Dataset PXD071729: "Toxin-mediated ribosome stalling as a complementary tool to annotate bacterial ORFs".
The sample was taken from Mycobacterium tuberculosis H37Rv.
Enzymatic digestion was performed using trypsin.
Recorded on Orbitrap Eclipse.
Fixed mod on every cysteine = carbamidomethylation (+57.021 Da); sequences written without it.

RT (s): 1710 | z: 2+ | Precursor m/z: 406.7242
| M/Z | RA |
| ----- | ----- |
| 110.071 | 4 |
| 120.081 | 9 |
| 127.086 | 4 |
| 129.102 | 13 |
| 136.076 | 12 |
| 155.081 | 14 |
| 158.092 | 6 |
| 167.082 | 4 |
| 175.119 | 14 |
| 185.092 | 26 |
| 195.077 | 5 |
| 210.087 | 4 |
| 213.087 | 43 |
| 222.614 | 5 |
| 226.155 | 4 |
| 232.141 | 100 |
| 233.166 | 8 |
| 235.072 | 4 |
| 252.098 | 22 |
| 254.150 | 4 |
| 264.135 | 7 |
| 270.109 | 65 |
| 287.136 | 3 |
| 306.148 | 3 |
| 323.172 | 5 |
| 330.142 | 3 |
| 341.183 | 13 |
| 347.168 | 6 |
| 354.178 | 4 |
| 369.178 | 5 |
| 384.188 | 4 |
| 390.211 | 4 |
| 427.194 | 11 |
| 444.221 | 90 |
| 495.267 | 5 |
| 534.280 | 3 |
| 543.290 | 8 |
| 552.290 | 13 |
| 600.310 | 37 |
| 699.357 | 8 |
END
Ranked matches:
1. IFGPGGHK (confidence 0.90)
Modified residues: none
Calculated mass: 811.4341 Da
Explained intensity: 10%
Backbone bonds with an ion: 3 of 7
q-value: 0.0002
Protein: Phosphoglucosamine mutase (glmM, P9WN41)
Protein positions: 113-120
Assigned peaks: 110.071 is Imm-H, 120.081 is Imm-F, 129.102 is y1-H2O, 233.166 is a2, 495.267 is y5, 552.290 is y6, 699.357 is y7
Likely interfering peptide: DPGVPDGR (2+, m/z 406.70): 175.119 is y1, 213.087 is b2, 232.141 is y2, 270.109 is b3, 347.168 is y3, 369.178 is b4, 444.221 is y4, 543.290 is y5, 600.310 is y6